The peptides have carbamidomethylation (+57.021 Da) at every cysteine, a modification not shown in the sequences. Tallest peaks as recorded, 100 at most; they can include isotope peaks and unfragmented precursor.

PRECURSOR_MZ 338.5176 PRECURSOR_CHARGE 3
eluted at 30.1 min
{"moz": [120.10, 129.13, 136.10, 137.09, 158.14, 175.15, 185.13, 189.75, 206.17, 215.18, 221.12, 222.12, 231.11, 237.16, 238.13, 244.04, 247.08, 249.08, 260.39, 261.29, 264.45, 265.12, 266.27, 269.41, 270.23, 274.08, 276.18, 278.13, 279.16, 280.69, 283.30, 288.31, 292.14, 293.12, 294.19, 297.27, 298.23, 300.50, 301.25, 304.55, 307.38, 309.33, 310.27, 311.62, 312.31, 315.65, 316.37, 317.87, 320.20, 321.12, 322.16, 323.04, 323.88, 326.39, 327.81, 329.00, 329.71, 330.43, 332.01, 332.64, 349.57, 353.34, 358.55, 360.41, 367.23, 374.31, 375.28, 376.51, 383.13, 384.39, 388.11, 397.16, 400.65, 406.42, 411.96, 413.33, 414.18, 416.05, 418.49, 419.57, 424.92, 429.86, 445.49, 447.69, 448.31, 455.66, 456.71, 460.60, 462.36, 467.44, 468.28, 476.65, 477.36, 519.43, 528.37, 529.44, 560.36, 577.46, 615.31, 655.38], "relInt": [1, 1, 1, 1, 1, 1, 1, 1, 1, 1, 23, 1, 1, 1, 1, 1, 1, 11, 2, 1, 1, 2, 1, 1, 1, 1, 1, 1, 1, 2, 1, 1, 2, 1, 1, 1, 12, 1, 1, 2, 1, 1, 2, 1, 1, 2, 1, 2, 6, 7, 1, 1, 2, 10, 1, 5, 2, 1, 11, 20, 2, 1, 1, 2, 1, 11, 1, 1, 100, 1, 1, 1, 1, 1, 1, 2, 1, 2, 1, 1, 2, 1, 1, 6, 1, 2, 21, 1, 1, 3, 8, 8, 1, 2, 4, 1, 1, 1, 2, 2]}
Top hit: TFTK(+8)DDIR(+10)
Confidence: confident, 99%
Mods: a heavy SILAC label on K4 and a heavy SILAC label on R8 | Formula: C31[13C]12H70N6[15N]6O15 | Calculated mass: 1012.5308 Da | Precursor mass error: +0.1 ppm | Backbone bonds with an ion: 4 of 7
Fragment assignments:
y2: 298.23
y4: 528.37
y6^2: 383.13
y7^2: 456.71
b2: 249.08
y6-H2O^2: 374.31
y7-H2O^2: 447.69
b4-H2O: 468.28
a2: 221.12
y4 13C: 529.44

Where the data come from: Origin (species): Staphylococcus aureus subsp. aureus str. Newman. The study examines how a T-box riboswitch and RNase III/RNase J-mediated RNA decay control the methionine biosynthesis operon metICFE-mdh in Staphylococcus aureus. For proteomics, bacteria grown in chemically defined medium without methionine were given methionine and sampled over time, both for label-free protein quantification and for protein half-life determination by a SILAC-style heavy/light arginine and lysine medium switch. The sample was digested using trypsin. Fragmentation used: CID. The fragment scans are low resolution (about ±0.5 m/z).